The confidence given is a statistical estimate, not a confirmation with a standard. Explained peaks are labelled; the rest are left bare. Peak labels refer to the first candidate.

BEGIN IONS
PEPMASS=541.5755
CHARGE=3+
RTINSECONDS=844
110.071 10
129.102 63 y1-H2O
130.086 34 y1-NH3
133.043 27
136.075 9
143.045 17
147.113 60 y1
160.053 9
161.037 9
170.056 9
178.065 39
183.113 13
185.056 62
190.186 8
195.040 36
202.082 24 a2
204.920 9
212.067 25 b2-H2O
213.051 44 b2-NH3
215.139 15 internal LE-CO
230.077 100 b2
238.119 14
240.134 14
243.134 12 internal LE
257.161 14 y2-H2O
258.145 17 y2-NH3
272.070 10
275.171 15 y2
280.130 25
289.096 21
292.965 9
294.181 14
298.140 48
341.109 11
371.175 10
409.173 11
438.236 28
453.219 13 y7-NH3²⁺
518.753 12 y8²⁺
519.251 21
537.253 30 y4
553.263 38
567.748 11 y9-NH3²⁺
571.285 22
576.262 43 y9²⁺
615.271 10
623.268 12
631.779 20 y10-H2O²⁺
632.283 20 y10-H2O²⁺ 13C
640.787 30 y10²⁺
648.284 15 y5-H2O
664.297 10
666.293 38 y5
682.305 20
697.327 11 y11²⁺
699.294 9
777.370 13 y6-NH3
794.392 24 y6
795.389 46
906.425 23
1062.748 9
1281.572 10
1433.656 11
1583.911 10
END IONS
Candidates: {"DNLEDNQKEMMQK": "firm"}
Chemical formula: C64H107N19O26S2; Calculated mass: 1621.7076 Da; Mass error: -1.8 ppm; Share of listed intensity explained: 49%; Backbone bonds with an ion: 9 of 12; Measured neutral mass: 1621.705 Da

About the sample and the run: Enzymatic digestion was performed using trypsin. Instrument: Q Exactive.